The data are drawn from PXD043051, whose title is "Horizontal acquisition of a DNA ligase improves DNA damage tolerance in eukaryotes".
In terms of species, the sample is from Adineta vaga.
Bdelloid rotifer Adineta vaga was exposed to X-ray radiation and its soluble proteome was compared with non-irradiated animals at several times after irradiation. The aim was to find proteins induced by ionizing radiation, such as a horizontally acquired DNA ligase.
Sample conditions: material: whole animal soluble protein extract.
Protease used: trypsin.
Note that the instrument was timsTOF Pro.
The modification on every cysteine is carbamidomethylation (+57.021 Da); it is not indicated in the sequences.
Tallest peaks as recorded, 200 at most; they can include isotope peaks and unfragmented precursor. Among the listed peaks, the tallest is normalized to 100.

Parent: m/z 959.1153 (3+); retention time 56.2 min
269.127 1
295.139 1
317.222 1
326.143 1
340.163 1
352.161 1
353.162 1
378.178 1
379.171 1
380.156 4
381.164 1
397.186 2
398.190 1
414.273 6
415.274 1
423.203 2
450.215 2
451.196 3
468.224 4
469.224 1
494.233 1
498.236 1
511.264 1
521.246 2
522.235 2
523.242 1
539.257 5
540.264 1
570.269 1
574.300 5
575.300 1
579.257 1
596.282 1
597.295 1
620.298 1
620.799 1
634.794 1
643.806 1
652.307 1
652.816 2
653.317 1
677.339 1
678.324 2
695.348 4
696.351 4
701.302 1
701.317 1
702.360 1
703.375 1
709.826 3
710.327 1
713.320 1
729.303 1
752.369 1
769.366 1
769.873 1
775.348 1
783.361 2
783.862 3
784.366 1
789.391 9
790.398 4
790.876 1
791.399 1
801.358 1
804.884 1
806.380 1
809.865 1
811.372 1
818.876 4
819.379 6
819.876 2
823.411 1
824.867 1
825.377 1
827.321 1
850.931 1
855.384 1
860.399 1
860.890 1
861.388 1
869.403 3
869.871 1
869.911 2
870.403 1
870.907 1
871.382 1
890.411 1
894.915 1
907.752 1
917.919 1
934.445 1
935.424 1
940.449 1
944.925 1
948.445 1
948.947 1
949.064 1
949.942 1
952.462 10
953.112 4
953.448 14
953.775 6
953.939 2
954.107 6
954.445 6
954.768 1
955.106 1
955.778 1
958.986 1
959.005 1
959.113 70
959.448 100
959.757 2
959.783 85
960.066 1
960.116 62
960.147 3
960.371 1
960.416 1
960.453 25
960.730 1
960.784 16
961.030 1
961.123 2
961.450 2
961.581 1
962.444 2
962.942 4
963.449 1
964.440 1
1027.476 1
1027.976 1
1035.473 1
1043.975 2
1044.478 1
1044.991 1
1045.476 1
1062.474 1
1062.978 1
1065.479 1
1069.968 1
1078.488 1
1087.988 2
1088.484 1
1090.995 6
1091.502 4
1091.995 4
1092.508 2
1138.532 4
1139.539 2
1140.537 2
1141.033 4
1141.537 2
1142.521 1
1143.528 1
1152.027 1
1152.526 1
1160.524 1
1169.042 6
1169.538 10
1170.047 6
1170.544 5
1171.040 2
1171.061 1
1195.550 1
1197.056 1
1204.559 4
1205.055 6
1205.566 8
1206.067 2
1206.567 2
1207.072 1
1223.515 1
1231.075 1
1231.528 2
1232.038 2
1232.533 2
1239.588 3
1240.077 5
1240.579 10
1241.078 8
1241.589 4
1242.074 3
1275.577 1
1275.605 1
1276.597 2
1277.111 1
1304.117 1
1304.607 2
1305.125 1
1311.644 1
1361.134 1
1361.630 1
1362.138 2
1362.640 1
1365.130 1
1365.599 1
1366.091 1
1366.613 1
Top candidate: GPNGAAAGVGAQHSQDFATWYSQCPGLK, almost certain, 99%
PTMs: only the fixed ones
Theoretical neutral mass: 2874.3144 Da
Matched intensity: 83%
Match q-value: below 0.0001
Neutral mass: 2874.324 Da
Order taken from the database: G1-P2, H13-Q15, G26-L27
Peak labels: b3 (269.127), y3 (317.222), b4 (326.143), int PNGA (340.163), b5-H2O (379.171), b5-NH3 (380.156), b5 (397.186), b5 M+1 (398.190), y4 (414.273), y4 M+1 (415.274), b6-H2O (450.215), b6-NH3 (451.196), b6 (468.224), b6 M+1 (469.224), a7 (511.264), b7-H2O (521.246), b7-NH3 (522.235), b7-NH3 M+1 (523.242), b7 (539.257), b7 M+1 (540.264), y5 (574.300), y5 M+1 (575.300), b8-NH3 (579.257), b8 (596.282), y10 2+ (620.298), y10 2+ M+1 (620.799), b15-NH3 2+ (643.806), b15 2+ (652.307), b9-H2O (677.339), b9-NH3 (678.324), b9 (695.348), b9 M+1 (696.351), b16-NH3 2+ (701.317), y6 (702.360), b16 2+ (709.826), b16 2+ M+1 (710.327), b10 (752.369), b17 2+ (783.361), b17 2+ M+1 (783.862), b17 2+ M+2 (784.366), y7 (789.391), y7 M+1 (790.398), y7 M+2 (791.399), b11-NH3 (806.380), b18-H2O 2+ (809.865), b18 2+ (818.876), b18 2+ M+1 (819.379), b18 2+ M+2 (819.876), b11 (823.411), b19-H2O 2+ (860.399), b19 2+ (869.403), b19 2+ M+1 (869.911), y26 3+ (907.752), b12-NH3 (934.445), y8-NH3 (935.424), y8 (952.462), precursor-H2O 3+ (953.112), precursor-NH3 3+ (953.448), precursor-NH3 3+ M+1 (953.775), precursor-NH3 3+ M+2 (954.107), precursor-NH3 3+ M+3 (954.445), precursor 3+ (959.113), precursor 3+ M+1 (959.448), precursor 3+ M+2 (959.783), precursor 3+ M+3 (960.116), y16 2+ (962.942), y16 2+ M+1 (963.449), b21-NH3 2+ (1035.473), b21 2+ (1043.975), b21 2+ M+1 (1044.478), y18 2+ (1062.474), y18 2+ M+1 (1062.978), b22-H2O 2+ (1078.488), y19 2+ (1090.995), y19 2+ M+1 (1091.502), y19 2+ M+2 (1091.995), y9 (1138.532), y9 M+1 (1139.539), y20 2+ (1140.537), y20 2+ M+1 (1141.033), y20 2+ M+2 (1141.537), b23-H2O 2+ (1142.521), y21-NH3 2+ (1160.524), y21 2+ (1169.042), y21 2+ M+1 (1169.538), y21 2+ M+2 (1170.047), y21 2+ M+3 (1170.544), y22-H2O 2+ (1195.550), y22 2+ (1204.559), y22 2+ M+1 (1205.055), y22 2+ M+2 (1205.566), y22 2+ M+3 (1206.067), y23-H2O 2+ (1231.075), b24 2+ (1231.528), b24 2+ M+1 (1232.038), b24 2+ M+2 (1232.533), y10 (1239.588), y23 2+ (1240.077), y23 2+ M+1 (1240.579), y23 2+ M+2 (1241.078), y23 2+ M+3 (1241.589), y24 2+ (1275.577), y25 2+ (1304.117), y25 2+ M+1 (1304.607), y26 2+ (1361.134), y26 2+ M+1 (1361.630), y26 2+ M+2 (1362.138), y26 2+ M+3 (1362.640), b27 2+ (1365.130)